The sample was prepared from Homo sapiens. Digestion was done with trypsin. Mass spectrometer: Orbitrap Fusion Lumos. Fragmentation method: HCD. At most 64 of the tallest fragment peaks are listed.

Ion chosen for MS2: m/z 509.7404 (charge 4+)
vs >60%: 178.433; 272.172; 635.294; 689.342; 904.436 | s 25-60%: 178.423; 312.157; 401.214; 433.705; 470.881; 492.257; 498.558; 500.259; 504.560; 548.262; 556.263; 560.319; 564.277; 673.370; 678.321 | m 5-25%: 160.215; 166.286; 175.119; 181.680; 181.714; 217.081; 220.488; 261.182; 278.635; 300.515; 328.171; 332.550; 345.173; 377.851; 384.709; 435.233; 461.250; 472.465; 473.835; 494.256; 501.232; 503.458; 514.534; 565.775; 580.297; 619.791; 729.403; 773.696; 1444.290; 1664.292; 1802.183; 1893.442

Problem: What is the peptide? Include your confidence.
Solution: RFDHVITNM[+15.9949]NNNYEPR
Match probability: 99%

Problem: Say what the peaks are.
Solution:
175.12 y_1
272.17 y_2
401.21 y_3
564.28 y_4
678.32 y_5
556.26 b_4
278.64 b_4²⁺
328.17 b_5²⁺
384.71 b_6²⁺
435.23 b_7²⁺
492.26 b_8²⁺
565.78 b_9²⁺

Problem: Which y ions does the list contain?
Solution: y1, y2, y3, y4 and y5.

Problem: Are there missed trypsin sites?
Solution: 1, after R1.

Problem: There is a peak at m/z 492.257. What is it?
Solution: At m/z 492.257 the ion is b_8²⁺, which denotes the first 8 residues (RFDHVITN), charge 2+.

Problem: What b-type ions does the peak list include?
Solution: b4, b5, b6, b7, b8 and b9.